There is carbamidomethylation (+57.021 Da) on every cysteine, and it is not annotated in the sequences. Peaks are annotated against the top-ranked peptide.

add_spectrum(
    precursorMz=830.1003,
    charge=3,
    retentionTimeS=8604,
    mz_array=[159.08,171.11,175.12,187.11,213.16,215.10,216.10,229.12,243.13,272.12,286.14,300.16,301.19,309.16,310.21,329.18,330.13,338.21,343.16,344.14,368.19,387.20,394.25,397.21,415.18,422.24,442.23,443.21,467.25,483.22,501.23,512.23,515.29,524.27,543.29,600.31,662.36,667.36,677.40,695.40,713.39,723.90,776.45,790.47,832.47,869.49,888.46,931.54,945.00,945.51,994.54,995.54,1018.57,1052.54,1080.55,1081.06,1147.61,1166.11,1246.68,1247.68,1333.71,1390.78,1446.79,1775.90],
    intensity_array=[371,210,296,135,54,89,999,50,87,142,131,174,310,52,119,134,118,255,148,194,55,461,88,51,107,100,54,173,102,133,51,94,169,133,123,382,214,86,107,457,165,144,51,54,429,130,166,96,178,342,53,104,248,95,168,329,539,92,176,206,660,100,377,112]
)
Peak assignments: 175.12 [y1 +R] | 387.20 [y3 +PD] | 515.29 [y4 +K] | 662.36 [y5 +F] | 832.47 [y7 +GI] | 931.54 [y8 +V] | 1018.57 [y9 +S] | 1147.61 [y10 +E] | 1246.68 [y11 +V] | 1333.71 [y12 +S] | 667.36 [y12++] | 1446.79 [y13 +L] | 723.90 [y13++] | 1775.90 [y16 +DDV] | 888.46 [y16++] | 945.00 [y17++ +L] | 994.54 [y18++ +V] | 1080.55 [y20++ +GD] | 159.08 [b2 +SA] | 216.10 [b3 +G] | 329.18 [b4 +L] | 501.23 [b6 +GD] | 713.39 [b8 +VL] | 368.19 [b5-H2O] | 483.22 [b6-H2O] | 301.19 [a4] | 171.11 [GL internal] | 187.11 [SV internal] | 213.16 [VL internal] | 215.10 [DV internal] | 229.12 [LD internal] | 272.12 [GDV internal] | 286.14 [LGD internal] | 330.13 [DDV internal] | 343.16 [GLGD internal] | 344.14 [LDD internal] | 443.21 [DVLD internal] | 945.51 [y17++ isotope] | 1081.06 [y20++ isotope] | 1247.68 [y11 isotope]
Best match: SAGLGDVLDDVLSVESVGIFKPDR
Reliability: 99%
Mods: none
Chemical formula: C109H178N28O38
Precursor mass error: -2.7 ppm
Matched intensity: 75%
Bond coverage: 17 of 23
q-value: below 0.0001
Precursor neutral mass: 2487.279 Da
Order not shown by the fragments: S1-A2, G5-D6, D9-V11, G18-I19, P22-D23

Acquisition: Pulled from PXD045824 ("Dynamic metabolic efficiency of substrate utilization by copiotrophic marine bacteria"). Species in the dataset: Alteromonas macleodii and Ruegeria pomeroyi DSS-3. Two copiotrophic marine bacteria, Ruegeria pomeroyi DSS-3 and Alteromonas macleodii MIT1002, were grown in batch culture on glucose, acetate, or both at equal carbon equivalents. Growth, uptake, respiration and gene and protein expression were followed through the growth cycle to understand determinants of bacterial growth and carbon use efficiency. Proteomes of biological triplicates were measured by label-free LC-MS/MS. Recorded for this sample: strain: DSS-3; material: cells; medium: acetate. The peptides result from digestion with trypsin. Spectra from Orbitrap Fusion.